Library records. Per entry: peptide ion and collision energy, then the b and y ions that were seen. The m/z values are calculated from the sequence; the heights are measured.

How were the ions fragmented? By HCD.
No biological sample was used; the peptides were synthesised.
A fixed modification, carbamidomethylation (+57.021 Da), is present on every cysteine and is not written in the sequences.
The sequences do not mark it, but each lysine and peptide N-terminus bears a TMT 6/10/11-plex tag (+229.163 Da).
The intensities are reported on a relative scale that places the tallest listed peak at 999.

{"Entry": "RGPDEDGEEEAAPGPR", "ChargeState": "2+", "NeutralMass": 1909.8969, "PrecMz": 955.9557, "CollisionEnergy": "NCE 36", "data": [[956.46,999,"b7"],[1012.47,350,"y10"],[899.44,310,"b6"],[655.37,240,"b4"],[1256.54,210,"y12"],[1525.64,150,"y15"],[386.27,130,"b1"],[1485.67,120,"b12"],[568.32,100,"y6"],[743.34,80,"b12²⁺"],[826.41,80,"y8"],[426.25,70,"y4"],[697.36,70,"y7"],[784.42,30,"b5"],[1127.50,30,"y11"],[1343.59,30,"b10"],[1085.51,20,"b8"]]}

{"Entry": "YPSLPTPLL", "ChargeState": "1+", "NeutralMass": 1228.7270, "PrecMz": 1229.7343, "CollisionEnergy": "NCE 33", "data": [[690.40,999,"b4"],[393.23,789,"b1"],[577.32,539,"b3"],[342.24,450,"y3"],[888.50,350,"b6"],[540.34,260,"y5"],[837.51,210,"y8"],[1098.64,90,"b8"],[490.29,80,"b2"],[653.42,60,"y6"],[787.46,50,"b5"],[443.29,40,"y4"],[245.19,20,"y2"]]}

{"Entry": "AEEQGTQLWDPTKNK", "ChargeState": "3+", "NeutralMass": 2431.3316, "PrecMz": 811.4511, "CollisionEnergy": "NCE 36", "data": [[523.34,999,"y5²⁺"],[1387.67,230,"b10"],[1045.68,200,"y5"],[973.48,150,"b7"],[1086.56,130,"b8"],[376.28,90,"y1"],[559.29,90,"b3"],[687.35,90,"b4"],[845.42,80,"b6"],[430.25,70,"b2"],[744.37,70,"b5"],[1160.70,70,"y6"],[301.21,50,"b1"],[490.32,50,"y2"],[580.86,40,"y6²⁺"],[673.90,30,"y7²⁺"],[1272.64,30,"b9"],[1346.78,30,"y7"],[424.29,20,"y3²⁺"],[730.44,20,"y8²⁺"],[794.47,20,"y9²⁺"],[847.58,20,"y3"],[948.62,20,"y4"],[474.82,10,"y4²⁺"],[937.53,10,"y12²⁺"],[1002.05,10,"y13²⁺"],[1029.04,10,"b14²⁺"],[1066.57,10,"y14²⁺"]]}

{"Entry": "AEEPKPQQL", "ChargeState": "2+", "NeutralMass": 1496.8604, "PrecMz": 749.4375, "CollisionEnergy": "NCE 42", "data": [[430.25,999,"b2"],[559.29,969,"b3"],[301.21,679,"b1"],[507.31,539,"b5²⁺"],[485.27,390,"y4"],[619.86,220,"b7²⁺"],[939.58,220,"y6"],[260.16,170,"y2"],[656.35,170,"b4"],[683.89,80,"b8²⁺"],[842.53,70,"y5"],[555.83,50,"b6²⁺"],[1013.60,40,"b5"],[132.10,30,"y1"],[388.22,30,"y3"],[1068.63,30,"y7"],[1197.67,30,"y8"]]}